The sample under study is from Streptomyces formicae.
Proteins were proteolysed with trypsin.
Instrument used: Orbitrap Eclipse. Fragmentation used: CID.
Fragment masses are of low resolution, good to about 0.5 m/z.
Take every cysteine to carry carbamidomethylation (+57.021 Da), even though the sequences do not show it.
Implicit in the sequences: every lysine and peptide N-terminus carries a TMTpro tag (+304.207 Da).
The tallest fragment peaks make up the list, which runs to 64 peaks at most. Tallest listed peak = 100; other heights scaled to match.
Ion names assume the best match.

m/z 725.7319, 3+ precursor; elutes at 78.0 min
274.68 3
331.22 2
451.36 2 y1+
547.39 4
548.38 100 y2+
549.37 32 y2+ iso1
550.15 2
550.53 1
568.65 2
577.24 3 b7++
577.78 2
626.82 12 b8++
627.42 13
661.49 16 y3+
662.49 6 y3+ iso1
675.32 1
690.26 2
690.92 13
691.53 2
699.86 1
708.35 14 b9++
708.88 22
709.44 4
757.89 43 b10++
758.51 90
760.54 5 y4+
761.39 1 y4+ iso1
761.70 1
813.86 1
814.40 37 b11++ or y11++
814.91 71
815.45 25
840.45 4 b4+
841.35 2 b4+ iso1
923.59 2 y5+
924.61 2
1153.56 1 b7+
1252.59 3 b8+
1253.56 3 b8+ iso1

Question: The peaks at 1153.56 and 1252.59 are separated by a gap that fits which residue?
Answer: The separation is 99.03, consistent with valine (V) at residue mass 99.07.

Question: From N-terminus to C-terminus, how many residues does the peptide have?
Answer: It contains 13 residues.

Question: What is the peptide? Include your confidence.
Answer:
- QDEYPTDVYVLPK [very strong]

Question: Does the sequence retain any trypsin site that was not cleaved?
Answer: It has none.

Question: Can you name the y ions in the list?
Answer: y1, y2, y3, y4 and y5.